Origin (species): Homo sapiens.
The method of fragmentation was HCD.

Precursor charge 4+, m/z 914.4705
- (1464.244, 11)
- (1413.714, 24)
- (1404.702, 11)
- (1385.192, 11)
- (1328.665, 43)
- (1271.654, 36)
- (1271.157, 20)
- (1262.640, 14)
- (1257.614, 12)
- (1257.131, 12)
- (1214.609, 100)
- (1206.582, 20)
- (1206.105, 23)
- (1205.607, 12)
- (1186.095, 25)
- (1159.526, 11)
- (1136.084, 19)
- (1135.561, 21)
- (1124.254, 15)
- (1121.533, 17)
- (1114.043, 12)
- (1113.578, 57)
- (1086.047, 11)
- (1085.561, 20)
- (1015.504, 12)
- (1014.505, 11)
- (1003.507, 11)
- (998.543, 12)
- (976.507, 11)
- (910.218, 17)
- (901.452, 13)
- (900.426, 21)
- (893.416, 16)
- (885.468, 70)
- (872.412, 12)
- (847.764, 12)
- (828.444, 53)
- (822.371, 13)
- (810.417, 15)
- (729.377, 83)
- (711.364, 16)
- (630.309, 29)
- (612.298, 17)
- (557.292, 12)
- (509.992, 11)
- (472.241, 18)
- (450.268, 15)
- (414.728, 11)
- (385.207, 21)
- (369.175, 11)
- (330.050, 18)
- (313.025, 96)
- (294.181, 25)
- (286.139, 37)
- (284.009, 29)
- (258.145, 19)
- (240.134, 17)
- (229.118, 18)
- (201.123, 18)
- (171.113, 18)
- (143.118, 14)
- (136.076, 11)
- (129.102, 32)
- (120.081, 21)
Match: KEDVGTVVGIDLGTTYSC(+57.02)VGVFKNGRVEIIANDQ with an M+1 precursor, probable, 90%
Mods: carbamidomethylation on C18; Calculated mass: 3652.8407 Da; From protein: Endoplasmic reticulum chaperone BiP (HSPA5, P11021); Position in protein: 24-57; Species: Homo sapiens; Neutral mass: 3653.853 Da (M+1 peak); Stretches of unproven order: K1-E2, D3-V4, G5-T6, T15-Y16, S17-R26, V27-Q34
Fragment annotation: imm F at 120.081, imm Y at 136.076, internal GI-CO at 143.118, internal GI at 171.113, internal TV at 201.123, internal ID at 229.118, b2-H2O at 240.134, b2 at 258.145, internal GID at 286.139, internal VGID at 385.207, b8²⁺ at 414.728, b4 at 472.241, b11²⁺ at 557.292, b6-H2O at 612.298, b6 at 630.309, b7-H2O at 711.364, b7 at 729.377, b8 at 828.444, y23³⁺ at 847.764, b9 at 885.468, y8 at 901.452, b10 at 998.543, y18²⁺ at 1003.507, b11 at 1113.578, y20²⁺ at 1135.561, y21²⁺ at 1186.095, y22-H2O²⁺ at 1205.607, y22-NH3²⁺ at 1206.105, y22²⁺ at 1214.609, y23-NH3²⁺ at 1262.640, y23²⁺ at 1271.157, y23²⁺+i at 1271.654, y24²⁺ at 1328.665, y25²⁺ at 1385.192, y26-H2O²⁺ at 1404.702, y26²⁺ at 1413.714